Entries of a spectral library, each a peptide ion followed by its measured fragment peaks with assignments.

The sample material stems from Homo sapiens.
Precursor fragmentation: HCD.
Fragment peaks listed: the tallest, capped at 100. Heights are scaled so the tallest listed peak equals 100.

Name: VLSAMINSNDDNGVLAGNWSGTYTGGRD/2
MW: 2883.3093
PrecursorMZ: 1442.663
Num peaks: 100
104.053 3 immonium M
120.081 2
126.055 2
138.055 7
168.066 2
185.165 3 a2+
186.076 2
203.086 3 internal AM
204.087 7
213.160 8 b2+
226.119 2
246.157 5
272.161 2 internal LSA
282.182 7 b3-H2O+
290.118 15 internal SAM
290.147 3 y2+
300.192 7 b3+
303.892 7
327.203 2
339.081 2
343.234 2 a4+
347.168 10 y3+
353.219 14 b4-H2O+
359.176 2 internal MIN
365.218 2
366.140 2
371.175 5
371.230 9 b4+
375.207 6
385.191 7
389.185 13
403.201 19 internal LSAM
404.189 37 y4+
426.272 11
439.291 2
457.249 2
474.275 8 a5+
483.184 2
484.259 14 b5-H2O+
487.225 2 y5-H2O+
498.274 2
502.270 32 b5+
505.237 37 y5+
516.286 7
540.207 6
570.336 2
587.360 3 a6+
597.344 6 b6-H2O+
615.354 9 b6+
616.311 3
627.350 2
668.301 28 y6+
687.273 8
729.393 5 b7+
746.721 2
769.349 16 y7+
773.303 2
779.747 2
781.276 2
798.307 3
799.287 5
816.317 12
816.428 3 b8+
826.369 52 y8+
856.353 3
895.360 2
912.377 5
913.402 73 y9+
929.398 2
941.477 2
960.486 2
979.373 5
1008.829 2
1009.168 5
1009.500 2
1096.483 2
1099.482 40 y10+
1213.525 18 y11+
1252.536 6 y12-H2O+
1253.519 3 y12-NH3+
1270.547 100 y12+
1314.565 3 b13-NH3+
1323.569 5 y13-H2O+
1331.593 3 b13+
1341.584 88 y13+
1396.609 2
1412.653 2 b14-H2O+
1413.636 2 b14-NH3+
1430.653 2 b14+
1436.646 6 y14-H2O+
1437.641 6 y14-NH3+
1454.669 86 y14+
1504.225 2
1512.735 5
1514.774 2
1553.741 11 y15+
1610.763 17 y16+
1724.796 12 y17+
1839.820 7 y18+
1954.846 3 y19+
Confidence in the match: almost certain

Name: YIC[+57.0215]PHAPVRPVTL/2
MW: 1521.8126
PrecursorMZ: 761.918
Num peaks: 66
181.109 2 internal HA-CO
197.128 2 internal PV
207.124 5 internal PH-CO
209.103 13 internal HA
233.149 2 y2+
234.785 1
235.119 25 internal PH
249.160 33 a2+
258.091 1 internal C[+57.0215]P
277.155 17 b2+
294.182 1
306.156 5 internal PHA
346.176 2
353.230 1 internal PVR
377.139 1
395.149 6 internal C[+57.0215]PH
409.193 2 a3+
419.178 1 b3-H2O+
421.162 1
429.272 5 y4+
429.749 1
437.186 26 b3+
466.188 7 internal C[+57.0215]PHA
487.784 1
495.298 45 y9++
500.291 5
502.857 1
529.227 1
534.817 2 y10-H2O++
543.824 42 y10++
543.951 1
585.372 6 y5+
614.836 8 y11-H2O++
615.333 8 y11-NH3++
623.840 35 y11++
632.356 1
643.301 4 a5+
645.846 2 b11++
646.340 1
658.377 2 internal PHAPVR
668.409 1
671.294 8 b5+
680.382 6 y12++
684.445 2 y6+
687.370 1
692.106 1
696.372 2 b12++
705.369 4
714.339 9 a6+
739.444 2
742.333 20 b6+
781.492 100 y7+
852.529 54 y8+
854.512 2
917.410 1
938.483 1
973.576 1
974.526 1
989.590 19 y9+
1086.640 88 y10+
1094.561 5 b9+
1095.546 2
1246.674 16 y11+
1248.666 1
1376.569 1
1439.175 1
Confidence in the match: almost certain

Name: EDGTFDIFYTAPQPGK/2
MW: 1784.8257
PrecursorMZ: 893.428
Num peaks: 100
101.072 12 immonium Q
110.072 5
120.082 64 immonium F
129.104 12 y1-H2O+
130.087 9 y1-NH3+
131.083 10
136.077 49 immonium Y
137.118 16
138.056 16
143.119 13
147.114 21 y1+
155.083 5 internal PG
157.135 11
159.093 5
165.104 5
171.093 5
171.115 12
173.130 10
175.121 5
185.129 24
185.166 9
197.130 10
199.183 8
201.123 14 internal DI-CO
202.054 11
204.136 8 y2+
212.104 14
213.090 4
215.141 11
219.082 13
226.121 14 internal PQ
227.068 5 b2-H2O+
228.136 6
229.120 8 internal DI
235.146 10
240.099 13
242.152 11
243.135 10
245.078 4 b2+
249.162 5
260.199 4
262.088 5
263.141 4
276.104 21
276.136 8
301.158 5
301.190 100 y3+
302.100 4 b3+
318.151 5
332.164 5
339.131 9
361.193 22
367.129 12
385.139 28 b4-H2O+
386.217 12
389.188 11
403.155 14
421.174 10 internal DGTF
461.243 17
514.199 10
526.304 61 y5+
532.203 5 b5-H2O+
533.288 5
574.322 9
597.341 26 y6+
628.343 5
647.233 21 b6-H2O+
665.241 9 b6+
698.390 28 y7+
730.342 12
735.348 5
750.340 5
760.323 18 b7-H2O+
786.886 5
787.389 10
791.414 4
792.409 4
803.400 24
831.901 5
832.401 11
840.416 14
861.454 49 y8+
884.920 4 precursor-NH3++
902.468 16
917.412 10
1008.525 60 y9+
1049.550 15
1121.608 19 y10+
1122.590 5
1136.555 15
1202.059 5
1233.557 5
1236.637 20 y11+
1250.608 14
1333.628 11
1383.704 14 y12+
1384.699 15 y12+ M+1
1397.654 18
1398.593 8
1440.708 8
Confidence in the match: almost certain